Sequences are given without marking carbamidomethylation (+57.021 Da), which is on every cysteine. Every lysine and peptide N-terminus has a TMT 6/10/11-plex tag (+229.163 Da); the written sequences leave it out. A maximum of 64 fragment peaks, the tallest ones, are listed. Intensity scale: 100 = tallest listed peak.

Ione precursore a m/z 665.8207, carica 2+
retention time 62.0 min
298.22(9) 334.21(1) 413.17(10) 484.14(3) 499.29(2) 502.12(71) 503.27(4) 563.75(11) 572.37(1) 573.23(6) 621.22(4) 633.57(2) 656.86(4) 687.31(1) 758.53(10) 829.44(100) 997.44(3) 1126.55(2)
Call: AAAEDAAPAEDA, probability 99%
Mods: only the fixed ones
Elemental formula: C52[13C]4H88N13[15N]O23
Theoretical neutral mass: 1329.6251 Da
Precursor error: +1.3 ppm
Protein: 40S ribosomal protein S9-2 (PAPYR_5108, A0ABQ8UIJ8)
Taxon: Paratrimastix pyriformis
Assigned peaks: 334.21 is y3 +EDA, 502.12 is y5 +PA, 573.23 is y6 +A, 572.37 is b4, 687.31 is b5 +D, 758.53 is b6 +A, 829.44 is b7 +A, 997.44 is b9 +PA, 1126.55 is b10 +E, 484.14 is y5-H2O, 656.86 is precursor-H2O++, 503.27 is y5 isotope

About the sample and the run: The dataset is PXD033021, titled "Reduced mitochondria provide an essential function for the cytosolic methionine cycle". The biological material was derived from Paratrimastix pyriformis. Sample details: material: cells; tmt channels: differential centrifugation subcellular fractions (LOPIT). Proteins were proteolysed with trypsin. The spectra come from Orbitrap Fusion, and fragmentation was by CID. MS2 resolution: low (0.5 m/z tolerance).